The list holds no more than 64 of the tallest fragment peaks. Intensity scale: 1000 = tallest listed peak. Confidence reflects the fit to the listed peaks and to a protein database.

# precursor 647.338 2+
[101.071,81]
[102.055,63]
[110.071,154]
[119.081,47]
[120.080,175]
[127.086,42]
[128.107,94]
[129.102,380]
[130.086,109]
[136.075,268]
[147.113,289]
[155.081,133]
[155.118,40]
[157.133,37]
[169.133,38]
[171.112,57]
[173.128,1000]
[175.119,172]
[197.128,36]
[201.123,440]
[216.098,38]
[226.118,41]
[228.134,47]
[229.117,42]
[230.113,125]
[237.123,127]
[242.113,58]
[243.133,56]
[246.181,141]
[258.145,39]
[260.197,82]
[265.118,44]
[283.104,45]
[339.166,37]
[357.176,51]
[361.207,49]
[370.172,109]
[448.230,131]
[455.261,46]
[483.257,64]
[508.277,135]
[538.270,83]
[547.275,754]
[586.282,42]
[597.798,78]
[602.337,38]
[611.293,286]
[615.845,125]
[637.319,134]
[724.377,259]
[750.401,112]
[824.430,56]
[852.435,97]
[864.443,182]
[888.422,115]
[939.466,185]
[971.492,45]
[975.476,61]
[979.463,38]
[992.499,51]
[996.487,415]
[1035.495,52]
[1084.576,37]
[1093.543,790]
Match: TVTQNLEFDVK, probability 0.99
Modified residues: none
Chemical formula: C57H92N14O20
Theoretical neutral mass: 1292.6612 Da
Share of listed intensity explained: 58%
Measured neutral mass: 1292.661 Da
Identified fragments: {"101.071": "immonium Q", "102.055": "immonium E", "120.080": "immonium F", "129.102": "y_1-18", "130.086": "y_1-17", "147.113": "y_1", "173.128": "a_2", "201.123": "b_2", "228.134": "internal NL", "230.113": "internal TQ", "243.133": "internal LE", "246.181": "y_2", "339.166": "internal NLE-18", "357.176": "internal NLE", "361.207": "y_3", "508.277": "y_4", "538.270": "y_9-18^2", "547.275": "y_9^2", "637.319": "y_5", "750.401": "y_6", "864.443": "y_7", "975.476": "y_8-17", "992.499": "y_8", "1093.543": "y_9"}
Further peaks fit a co-eluting peptide: VTPGSQIYSWR, 2+, precursor 647.33. Ions: y_1 175.119, y_3 448.230, y_4 611.293, y_5 724.377, y_6 852.435, y_7 939.466, y_8 996.487

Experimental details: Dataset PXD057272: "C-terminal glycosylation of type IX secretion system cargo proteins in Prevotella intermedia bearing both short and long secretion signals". The material is from Prevotella intermedia ATCC 25611 = DSM 20706. Sample details: strain: ATCC 25611; medium: brain-heart infusion and tryptic soy broth with hemin, vitamin K and cysteine; time: 24 h growth. Enzymatic digestion was performed using trypsin. These spectra were measured on Orbitrap Fusion Lumos.